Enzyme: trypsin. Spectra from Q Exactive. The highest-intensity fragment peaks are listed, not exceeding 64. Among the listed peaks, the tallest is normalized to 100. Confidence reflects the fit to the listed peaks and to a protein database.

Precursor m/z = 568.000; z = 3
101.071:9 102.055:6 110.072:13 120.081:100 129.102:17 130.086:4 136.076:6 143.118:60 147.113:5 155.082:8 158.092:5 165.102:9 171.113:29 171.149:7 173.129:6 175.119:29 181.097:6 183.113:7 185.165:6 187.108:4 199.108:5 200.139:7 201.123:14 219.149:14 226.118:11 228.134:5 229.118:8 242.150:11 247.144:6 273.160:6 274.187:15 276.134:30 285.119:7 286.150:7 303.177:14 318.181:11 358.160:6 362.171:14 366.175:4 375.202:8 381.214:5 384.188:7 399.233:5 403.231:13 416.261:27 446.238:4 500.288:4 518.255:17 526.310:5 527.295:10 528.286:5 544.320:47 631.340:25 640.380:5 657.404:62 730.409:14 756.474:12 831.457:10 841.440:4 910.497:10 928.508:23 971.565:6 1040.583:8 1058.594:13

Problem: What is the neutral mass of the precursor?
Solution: It is 1700.978 Da, since (m/z − 1.00728) × 3 gives that value.

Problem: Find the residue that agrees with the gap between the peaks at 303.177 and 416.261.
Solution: The spacing comes out at 113.084. That corresponds to leucine or isoleucine (L/I), residue mass 113.084.

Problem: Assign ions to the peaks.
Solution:
  175.119 y1 +R
  303.177 y2 +Q
  416.261 y3 +L
  544.320 y4 +Q
  657.404 y5 +L
  756.474 y6 +V
  971.565 y9 +GGT
  1058.594 y10 +S
  171.113 b2 +GL
  318.181 b3 +F
  446.238 b4 +Q
  158.092 y1-NH3
  286.150 y2-NH3
  399.233 y3-NH3
  526.310 y4-H2O
  640.380 y5-NH3
  1040.583 y10-H2O
  527.295 b5-H2O
  528.286 b5-NH3
  143.118 a2
  173.129 internal TV-CO
  183.113 internal TV-H2O
  187.108 internal VS
  200.139 internal QV-CO
  201.123 internal TV
  228.134 internal QV
  242.150 internal LQ
  276.134 internal FQ
  375.202 internal FQV
  101.071 Q immonium
  120.081 F immonium

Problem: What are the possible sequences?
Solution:
- GLFQVVSGGTVLQLQR, 0.90

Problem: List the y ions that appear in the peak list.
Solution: y1, y2, y3, y4, y5, y6, y9 and y10.

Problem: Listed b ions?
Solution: b2, b3 and b4.

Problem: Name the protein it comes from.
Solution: Complement C1q subcomponent subunit A (C1QA, Q69DL0), residues 198 to 213.

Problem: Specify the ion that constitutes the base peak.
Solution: For m/z 120.081, the assignment is F immonium: the immonium ion of phenylalanine.